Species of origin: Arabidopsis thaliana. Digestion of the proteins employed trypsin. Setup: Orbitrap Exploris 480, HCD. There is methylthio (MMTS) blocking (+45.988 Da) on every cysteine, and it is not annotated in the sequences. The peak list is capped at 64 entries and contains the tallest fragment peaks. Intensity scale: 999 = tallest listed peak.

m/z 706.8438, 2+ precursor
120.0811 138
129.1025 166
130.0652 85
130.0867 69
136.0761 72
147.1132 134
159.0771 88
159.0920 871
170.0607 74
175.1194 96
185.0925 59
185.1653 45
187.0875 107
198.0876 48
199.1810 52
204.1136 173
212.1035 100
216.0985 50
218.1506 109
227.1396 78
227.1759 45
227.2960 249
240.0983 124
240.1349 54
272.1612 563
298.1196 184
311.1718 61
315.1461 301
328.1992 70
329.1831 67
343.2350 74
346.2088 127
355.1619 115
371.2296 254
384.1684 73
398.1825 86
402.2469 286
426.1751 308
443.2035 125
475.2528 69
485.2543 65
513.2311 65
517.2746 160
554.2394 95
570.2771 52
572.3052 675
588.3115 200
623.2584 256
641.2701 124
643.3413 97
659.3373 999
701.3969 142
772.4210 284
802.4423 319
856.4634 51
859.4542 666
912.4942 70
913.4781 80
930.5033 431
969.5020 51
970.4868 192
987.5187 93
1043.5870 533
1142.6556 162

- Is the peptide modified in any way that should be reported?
  Yes. Modification entry: cyclisation to pyroglutamate on the N-terminus.

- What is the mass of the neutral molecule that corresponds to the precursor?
  Applying (m/z − 1.00728) × 2 yields 1411.673 Da.

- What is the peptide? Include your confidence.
  (-17.03)-QQWQSISPEQAK
Probability: 99%

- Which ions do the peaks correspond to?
  129.1025 is y1-H2O+, 130.0867 is y1-NH3+, 147.1132 is y1+, 159.0920 is immonium W, 185.0925 is internal-SP, 198.0876 is internal-QS-H2O, 212.1035 is a2+, 216.0985 is internal-QS, 218.1506 is y2+, 240.0983 is b2+, 315.1461 is internal-QW, 328.1992 is y3-H2O+, 329.1831 is y3-NH3+, 346.2088 is y3+, 355.1619 is internal-PEQ, 398.1825 is a3+, 426.1751 is b3+, 443.2035 is internal-QWQ, 475.2528 is y4+, 485.2543 is y9-H2O++, 554.2394 is b4+, 572.3052 is y5+, 623.2584 is b5-H2O+, 641.2701 is b5+, 659.3373 is y6+, 772.4210 is y7+, 859.4542 is y8+, 969.5020 is y9-H2O+, 970.4868 is y9-NH3+, 987.5187 is y9+

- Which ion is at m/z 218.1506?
  The signal at m/z 218.1506 corresponds to y2+, namely the last 2 residues (AK), charge 1+.

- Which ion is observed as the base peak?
  You are looking at y6+ at m/z 659.3373, which corresponds to the last 6 residues (SPEQAK), charge 1+.

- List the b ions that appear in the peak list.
  b2, b3, b4 and b5.

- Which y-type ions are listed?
  y1, y2, y3, y4, y5, y6, y7, y8 and y9.